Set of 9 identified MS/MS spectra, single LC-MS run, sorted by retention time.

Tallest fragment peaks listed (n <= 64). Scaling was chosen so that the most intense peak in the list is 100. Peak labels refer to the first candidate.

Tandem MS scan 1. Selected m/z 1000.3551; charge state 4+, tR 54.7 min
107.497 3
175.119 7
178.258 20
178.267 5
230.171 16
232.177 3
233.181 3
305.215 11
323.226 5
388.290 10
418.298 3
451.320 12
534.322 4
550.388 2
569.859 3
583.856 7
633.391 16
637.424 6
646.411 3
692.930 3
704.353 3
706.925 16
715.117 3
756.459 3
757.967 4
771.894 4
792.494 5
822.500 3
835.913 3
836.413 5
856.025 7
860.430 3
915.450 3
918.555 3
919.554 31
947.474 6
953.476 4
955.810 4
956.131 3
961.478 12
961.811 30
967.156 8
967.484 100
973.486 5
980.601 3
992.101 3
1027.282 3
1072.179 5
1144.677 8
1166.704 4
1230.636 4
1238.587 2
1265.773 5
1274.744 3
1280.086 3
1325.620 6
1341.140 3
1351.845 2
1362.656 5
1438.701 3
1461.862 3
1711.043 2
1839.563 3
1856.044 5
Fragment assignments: 451.320 y1 +K(+304.21) | 550.388 y2 +V | 637.424 y3 +S | 822.500 y5 +GQ | 919.554 y6 +P | 1351.845 y7 +K(+304.21) | 757.967 y8²⁺ +Y | 1711.043 y10 +PV | 856.025 y10²⁺ | 1072.179 y11²⁺ +K(+304.21) | 715.117 y11³⁺ | 980.601 b3 +(+304.21)-NK(+304.21)E | 534.322 b4²⁺ +S | 1166.704 b5 +V | 583.856 b5²⁺ | 1265.773 b6 +V | 633.391 b6²⁺ | 706.925 b7²⁺ +F | 756.459 b8²⁺ +V | 1856.044 b11 +QTD | 1144.677 b12²⁺ +K(+304.21) | 1027.282 b16³⁺ | 792.494 internal-K(+304.21)PVY | 305.215 whole tag
Call: (+304.21)-NK(+304.21)ESVVFVQTDK(+304.21)PVYK(+304.21)PGQSVK(+304.21) (near certain)

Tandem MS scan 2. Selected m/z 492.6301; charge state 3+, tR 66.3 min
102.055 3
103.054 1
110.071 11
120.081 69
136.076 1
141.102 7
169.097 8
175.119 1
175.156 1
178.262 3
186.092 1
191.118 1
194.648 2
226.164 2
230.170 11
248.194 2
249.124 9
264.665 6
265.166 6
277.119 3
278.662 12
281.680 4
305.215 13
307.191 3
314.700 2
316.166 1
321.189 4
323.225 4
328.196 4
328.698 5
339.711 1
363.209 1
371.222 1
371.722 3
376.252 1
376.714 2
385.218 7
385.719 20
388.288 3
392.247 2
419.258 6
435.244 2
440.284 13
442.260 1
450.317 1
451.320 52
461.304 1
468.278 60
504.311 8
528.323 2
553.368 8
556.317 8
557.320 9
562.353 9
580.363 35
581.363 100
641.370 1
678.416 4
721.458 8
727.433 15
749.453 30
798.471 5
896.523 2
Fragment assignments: 451.320 y1 +K(+304.21) | 226.164 y1²⁺ | 580.363 y2 +E | 727.433 y3 +F | 798.471 y4 +A | 468.278 b1 +(+304.21)-Y | 581.363 b2 +L | 678.416 b3 +P | 749.453 b4 +A | 896.523 b5 +F | 562.353 y2-H2O | 281.680 y2-H2O²⁺ | 440.284 a1 | 553.368 a2 | 721.458 a4 | 141.102 internal-PA-CO | 169.097 internal-PA | 249.124 internal-FE-CO | 277.119 internal-FE | 316.166 internal-PAF | 102.055 imm. E | 120.081 imm. F | 136.076 imm. Y | 305.215 whole tag
Call: (+304.21)-YLPAFEK(+304.21) (near certain)

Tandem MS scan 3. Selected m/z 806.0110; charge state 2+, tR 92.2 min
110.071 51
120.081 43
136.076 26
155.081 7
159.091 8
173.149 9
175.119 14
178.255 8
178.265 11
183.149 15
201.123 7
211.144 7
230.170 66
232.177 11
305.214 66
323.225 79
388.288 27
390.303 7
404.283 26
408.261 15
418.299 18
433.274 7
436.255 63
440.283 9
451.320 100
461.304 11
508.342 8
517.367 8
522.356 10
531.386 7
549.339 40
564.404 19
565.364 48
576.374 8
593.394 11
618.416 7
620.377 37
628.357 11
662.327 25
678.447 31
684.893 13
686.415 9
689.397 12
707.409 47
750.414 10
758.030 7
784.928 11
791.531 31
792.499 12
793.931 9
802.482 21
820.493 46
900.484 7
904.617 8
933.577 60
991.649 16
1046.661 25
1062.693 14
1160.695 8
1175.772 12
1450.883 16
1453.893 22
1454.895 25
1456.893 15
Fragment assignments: 451.320 y1 +K(+304.21) | 565.364 y2 +N | 678.447 y3 +I | 791.531 y4 +L | 904.617 y5 +I | 991.649 y6 +S | 1062.693 y7 +A | 1175.772 y8 +L | 436.255 b1 +(+304.21)-M | 549.339 b2 +L | 620.377 b3 +A | 707.409 b4 +S | 820.493 b5 +I | 933.577 b6 +L | 1046.661 b7 +I | 1160.695 b8 +N | 689.397 b4-H2O | 802.482 b5-H2O | 408.261 a1 | 792.499 a5 | 201.123 internal-SI | 305.214 whole tag
Call: (+304.21)-MLASILINK(+304.21) (near certain)

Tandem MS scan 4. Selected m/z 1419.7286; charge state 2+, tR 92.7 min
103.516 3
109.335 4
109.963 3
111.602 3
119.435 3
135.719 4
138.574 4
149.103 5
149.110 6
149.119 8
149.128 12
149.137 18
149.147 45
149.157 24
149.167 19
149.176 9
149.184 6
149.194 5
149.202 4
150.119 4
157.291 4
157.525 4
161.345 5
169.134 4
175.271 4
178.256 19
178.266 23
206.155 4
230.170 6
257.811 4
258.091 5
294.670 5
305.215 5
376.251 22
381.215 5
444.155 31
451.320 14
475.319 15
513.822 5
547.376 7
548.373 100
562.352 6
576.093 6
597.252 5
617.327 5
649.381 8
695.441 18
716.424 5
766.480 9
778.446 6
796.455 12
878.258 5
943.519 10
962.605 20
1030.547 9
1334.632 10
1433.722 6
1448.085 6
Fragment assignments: 451.320 y1 +K(+304.21) | 548.373 y2 +P | 695.441 y3 +F | 766.480 y4 +A | 962.605 y6 +PV | 376.251 b1 +(+304.21)-A | 475.319 b2 +V | 562.352 b3 +S | 649.381 b4 +S | 796.455 b5 +F | 943.519 b6 +F | 1030.547 b7 +S | 1334.632 b10 +GSC(+57.02) | 1433.722 b11 +V | 778.446 b5-H2O | 258.091 internal-PC(+57.02) | 444.155 internal-PC(+57.02)AD | 305.215 whole tag
Call: (+304.21)-AVSSFFSGSC(+57.02)VPC(+57.02)ADPVAFPK(+304.21) (near certain)

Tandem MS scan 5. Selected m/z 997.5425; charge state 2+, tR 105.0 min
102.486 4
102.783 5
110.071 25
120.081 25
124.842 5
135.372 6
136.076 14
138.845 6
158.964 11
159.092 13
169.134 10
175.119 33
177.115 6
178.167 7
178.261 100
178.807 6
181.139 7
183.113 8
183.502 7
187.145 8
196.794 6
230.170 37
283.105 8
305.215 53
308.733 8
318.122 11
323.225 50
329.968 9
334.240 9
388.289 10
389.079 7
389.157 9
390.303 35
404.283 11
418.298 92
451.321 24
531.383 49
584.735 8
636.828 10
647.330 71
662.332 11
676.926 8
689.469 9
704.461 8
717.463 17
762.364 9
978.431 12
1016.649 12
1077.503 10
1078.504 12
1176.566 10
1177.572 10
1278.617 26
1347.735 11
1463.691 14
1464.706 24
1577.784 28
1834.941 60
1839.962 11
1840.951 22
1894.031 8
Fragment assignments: 175.119 y1 +R | 647.330 y5 | 762.364 y6 +D | 978.431 y8 +SE | 1077.503 y9 +V | 1176.566 y10 +V | 1463.691 y12 +WT | 418.298 b1 +(+304.21)-L | 531.383 b2 +L | 717.463 b3 +W | 1016.649 b6 +TVV | 1347.735 b9 +SED | 318.122 y2-NH3 | 389.157 y3-NH3 | 390.303 a1 | 689.469 a3 | 159.092 imm. W | 305.215 whole tag | 1078.504 y9+i | 1177.572 y10+i | 1464.706 y12+i
Call: (+304.21)-LLWTVVSEDIQAC(+57.02)R (near certain)

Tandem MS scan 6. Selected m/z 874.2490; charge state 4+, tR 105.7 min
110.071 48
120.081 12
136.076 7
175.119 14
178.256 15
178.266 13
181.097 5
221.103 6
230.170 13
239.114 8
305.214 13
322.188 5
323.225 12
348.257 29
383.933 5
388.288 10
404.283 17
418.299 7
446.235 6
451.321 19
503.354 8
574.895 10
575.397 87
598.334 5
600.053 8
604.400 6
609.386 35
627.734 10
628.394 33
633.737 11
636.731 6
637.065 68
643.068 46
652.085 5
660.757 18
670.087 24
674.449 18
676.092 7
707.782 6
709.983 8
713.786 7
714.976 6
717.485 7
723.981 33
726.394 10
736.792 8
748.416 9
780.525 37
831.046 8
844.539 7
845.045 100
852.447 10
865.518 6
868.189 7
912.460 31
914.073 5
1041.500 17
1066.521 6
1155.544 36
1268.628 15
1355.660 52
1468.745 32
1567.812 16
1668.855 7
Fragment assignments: 175.119 y1 +R | 322.188 y2 +F | 598.334 y4 +YL | 726.394 y5 +Q | 912.460 y7 +GE | 1041.500 y8 +E | 1155.544 y9 +N | 1268.628 y10 +L | 1355.660 y11 +S | 1468.745 y12 +I | 1567.812 y13 +V | 1668.855 y14 +T | 404.283 b1 +(+304.21)-V | 503.354 b2 +V | 604.400 b3 +T | 717.485 b4 +L | 575.397 b5²⁺ +K(+304.21) | 674.449 b7²⁺ +PT | 723.981 b8²⁺ +V | 780.525 b9²⁺ +L | 845.045 b10²⁺ +E | 609.386 b11³⁺ +H | 643.068 b12³⁺ +T | 676.092 b13³⁺ +V | 713.786 b14³⁺ +I | 714.976 b8-H2O²⁺ | 221.103 internal-HT-H2O | 239.114 internal-HT | 110.071 imm. H | 120.081 imm. F | 136.076 imm. Y | 305.214 whole tag
Call: (+304.21)-VVTLK(+304.21)PTVLEHTVISLNEGEQYLFR (very likely)

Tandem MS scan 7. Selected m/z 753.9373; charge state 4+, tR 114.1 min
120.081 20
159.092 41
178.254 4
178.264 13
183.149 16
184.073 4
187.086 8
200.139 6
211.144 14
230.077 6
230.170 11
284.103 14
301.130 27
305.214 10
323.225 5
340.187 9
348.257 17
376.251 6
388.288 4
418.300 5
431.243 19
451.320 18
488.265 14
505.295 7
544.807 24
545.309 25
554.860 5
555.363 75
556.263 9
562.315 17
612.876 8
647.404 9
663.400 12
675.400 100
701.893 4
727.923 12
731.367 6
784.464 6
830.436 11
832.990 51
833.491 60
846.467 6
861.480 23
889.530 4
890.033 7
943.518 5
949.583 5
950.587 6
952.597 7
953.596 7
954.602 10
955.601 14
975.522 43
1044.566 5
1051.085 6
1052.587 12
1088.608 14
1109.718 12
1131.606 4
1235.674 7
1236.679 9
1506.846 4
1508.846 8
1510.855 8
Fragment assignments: 451.320 y1 +K(+304.21) | 1109.718 y4 +PEK(+304.21) | 555.363 y4²⁺ | 612.876 y5²⁺ +D | 663.400 y6²⁺ +T | 727.923 y7²⁺ +E | 784.464 y8²⁺ +L | 832.990 y9²⁺ +P | 889.530 y10²⁺ +L | 376.251 b1 +(+304.21)-A | 505.295 b2 +E | 562.315 b3 +G | 675.400 b4 +L | 861.480 b5 +W | 975.522 b6 +N | 1088.608 b7 +L | 1235.674 b8 +F | 348.257 a1 | 647.404 a4 | 183.149 internal-LP-CO | 211.144 internal-LP | 301.130 internal-WN | 340.187 internal-PLE | 556.263 internal-PLETD | 120.081 imm. F | 159.092 imm. W | 305.214 whole tag | 833.491 y9²⁺+i | 890.033 y10²⁺+i | 1236.679 b8+i
Call: (+304.21)-AEGLWNLFLPLETDPEK(+304.21)K(+304.21) (near certain)

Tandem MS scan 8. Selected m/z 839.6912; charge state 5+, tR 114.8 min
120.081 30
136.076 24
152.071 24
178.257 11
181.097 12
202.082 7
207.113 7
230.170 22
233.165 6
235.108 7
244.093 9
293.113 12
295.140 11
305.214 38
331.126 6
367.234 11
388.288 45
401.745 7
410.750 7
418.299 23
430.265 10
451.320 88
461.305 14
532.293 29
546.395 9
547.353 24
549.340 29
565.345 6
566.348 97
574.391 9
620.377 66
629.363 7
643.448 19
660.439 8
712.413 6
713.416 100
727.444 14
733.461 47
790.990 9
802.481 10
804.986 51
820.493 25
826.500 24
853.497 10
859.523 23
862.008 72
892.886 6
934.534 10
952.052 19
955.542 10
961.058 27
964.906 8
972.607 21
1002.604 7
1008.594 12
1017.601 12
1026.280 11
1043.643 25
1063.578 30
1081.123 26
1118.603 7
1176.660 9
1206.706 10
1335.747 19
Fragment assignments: 451.320 y1 +K(+304.21) | 566.348 y2 +D | 713.416 y3 +F | 826.500 y4 +I | 955.542 y5 +E | 1118.603 y6 +Y | 1081.123 y13²⁺ | 418.299 b1 +(+304.21)-L | 549.340 b2 +M | 620.377 b3 +A | 733.461 b4 +L | 820.493 b5 +S | 934.534 b6 +N | 1063.578 b7 +E | 1176.660 b8 +I | 804.986 b9²⁺ +K(+304.21) | 862.008 b10²⁺ +N | 961.058 b12²⁺ +PT | 1017.601 b13²⁺ +I | 892.886 b16³⁺ +PLK(+304.21) | 964.906 b18³⁺ +SE | 1002.604 b19³⁺ +L | 1026.280 b20³⁺ +A | 802.481 b5-H2O | 853.497 b10-NH3²⁺ | 952.052 b12-H2O²⁺ | 1008.594 b13-H2O²⁺ | 202.082 internal-SN | 207.113 internal-AY-CO | 235.108 internal-AY | 244.093 internal-NE | 293.113 internal-YE | 331.126 internal-SNE | 546.395 internal-IK(+304.21) | 547.353 internal-K(+304.21)N | 643.448 internal-PLK(+304.21) | 660.439 internal-IK(+304.21)N | 859.523 internal-PLK(+304.21)SE | 972.607 internal-PLK(+304.21)SEL | 120.081 imm. F | 136.076 imm. Y | 305.214 whole tag
Call: (+304.21)-LMALSNEIK(+304.21)NPTIPLK(+304.21)SELAYEIFDK(+304.21) (near certain)

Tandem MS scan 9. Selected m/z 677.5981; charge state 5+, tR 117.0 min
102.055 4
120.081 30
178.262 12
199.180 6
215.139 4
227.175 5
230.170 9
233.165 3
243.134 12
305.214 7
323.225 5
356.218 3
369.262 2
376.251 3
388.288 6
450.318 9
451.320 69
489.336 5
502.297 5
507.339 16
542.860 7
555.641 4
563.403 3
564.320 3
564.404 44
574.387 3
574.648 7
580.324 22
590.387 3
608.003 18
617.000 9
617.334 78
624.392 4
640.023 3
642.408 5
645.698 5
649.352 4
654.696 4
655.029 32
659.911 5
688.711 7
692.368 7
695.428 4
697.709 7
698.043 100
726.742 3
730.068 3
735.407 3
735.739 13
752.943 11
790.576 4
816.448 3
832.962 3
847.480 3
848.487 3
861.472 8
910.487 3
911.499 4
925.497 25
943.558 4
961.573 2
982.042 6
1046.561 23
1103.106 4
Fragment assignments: 451.320 y1 +K(+304.21) | 564.404 y2 +L | 790.576 y4 +LL | 590.387 y7²⁺ +LEF | 369.262 b1²⁺ +(+304.21)-K(+304.21) | 542.860 b4²⁺ +PLH | 624.392 b5²⁺ +Y | 659.911 b6²⁺ +A | 695.428 b7²⁺ +A | 752.943 b8²⁺ +D | 502.297 b8³⁺ | 832.962 b9²⁺ +C(+57.02) | 555.641 b9³⁺ | 861.472 b10²⁺ +G | 574.648 b10³⁺ | 925.497 b11²⁺ +Q | 617.334 b11³⁺ | 982.042 b12²⁺ +L | 655.029 b12³⁺ | 1046.561 b13²⁺ +E | 698.043 b13³⁺ | 1103.106 b14²⁺ +I | 735.739 b14³⁺ | 816.448 b16³⁺ +LE | 199.180 internal-IL-CO | 215.139 internal-LE-CO | 227.175 internal-IL | 243.134 internal-LE | 356.218 internal-LEI | 102.055 imm. E | 120.081 imm. F | 305.214 whole tag
Call: (+304.21)-K(+304.21)PLHYAADC(+57.02)GQLEILEFLLLK(+304.21) (near certain)

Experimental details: The biological source of the sample is Mus musculus. Peptides were produced with trypsin as the protease. MS/MS on Orbitrap Fusion Lumos, fragmentation by HCD.